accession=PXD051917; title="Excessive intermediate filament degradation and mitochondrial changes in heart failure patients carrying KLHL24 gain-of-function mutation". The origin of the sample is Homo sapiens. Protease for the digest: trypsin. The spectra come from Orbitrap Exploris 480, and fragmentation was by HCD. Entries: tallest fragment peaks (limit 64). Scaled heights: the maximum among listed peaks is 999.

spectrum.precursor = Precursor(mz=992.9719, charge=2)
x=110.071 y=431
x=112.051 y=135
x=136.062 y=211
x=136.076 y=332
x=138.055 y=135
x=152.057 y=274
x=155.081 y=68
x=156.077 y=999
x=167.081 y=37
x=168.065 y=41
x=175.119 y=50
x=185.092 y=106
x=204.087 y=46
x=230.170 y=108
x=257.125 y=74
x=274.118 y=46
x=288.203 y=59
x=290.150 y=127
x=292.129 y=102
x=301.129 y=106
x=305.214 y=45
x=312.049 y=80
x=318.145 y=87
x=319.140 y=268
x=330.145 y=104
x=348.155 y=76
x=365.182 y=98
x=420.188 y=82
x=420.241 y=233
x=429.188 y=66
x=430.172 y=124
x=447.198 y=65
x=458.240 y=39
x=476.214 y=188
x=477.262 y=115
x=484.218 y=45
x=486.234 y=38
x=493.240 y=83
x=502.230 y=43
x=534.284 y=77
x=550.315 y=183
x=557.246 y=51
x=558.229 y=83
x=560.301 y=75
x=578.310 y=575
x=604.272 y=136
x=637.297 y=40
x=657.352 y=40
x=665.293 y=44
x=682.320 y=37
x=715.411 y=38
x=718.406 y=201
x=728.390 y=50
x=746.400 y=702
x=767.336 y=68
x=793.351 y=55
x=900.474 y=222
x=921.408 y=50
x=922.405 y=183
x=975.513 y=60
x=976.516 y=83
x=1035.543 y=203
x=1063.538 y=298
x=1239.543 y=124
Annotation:
156.077 → y1 +H
319.140 → y2 +Y
447.198 → y3 +Q
922.405 → y7
1239.543 → y10 +PGY
420.241 → b1 +[TMTpro]-D
477.262 → b2 +G
578.310 → b3 +T
746.400 → b5 +PA
900.474 → b7 +PG
1063.538 → b8 +Y
301.129 → y2-H2O
429.188 → y3-H2O
430.172 → y3-NH3
557.246 → y4-H2O
558.229 → y4-NH3
560.301 → b3-H2O
657.352 → b4-H2O
728.390 → b5-H2O
550.315 → a3
718.406 → a5
1035.543 → a8
155.081 → int. PG
167.081 → int. PS-H2O
185.092 → int. PS
257.125 → int. QQ
292.129 → int. YQ
318.145 → int. PGY
330.145 → int. YPS-H2O
348.155 → int. YPS
420.188 → int. YQQ
476.214 → int. PSYQ
486.234 → int. PAPGY
502.230 → int. PGYPS
604.272 → int. PSYQQ
665.293 → int. PGYPSY
767.336 → int. PSYQQY
110.071 → imm. H
136.076 → imm. Y
305.214 → intact tag
Best candidate: [TMTpro]-DGTPAPGYPSYQQYH
Confidence: 99%
Elemental formula: C84[13C]7H126N20[15N]2O28 | Calculated mass: 1983.9287 Da | Cleavages seen: 9 of 14 | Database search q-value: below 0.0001 | From protein: Mitochondrial import inner membrane translocase subunit Tim17-B (TIMM17B, O60830) | Location: 158-172 | Residues the ladder does not order: P4-A5, P6-G7, P9-Q12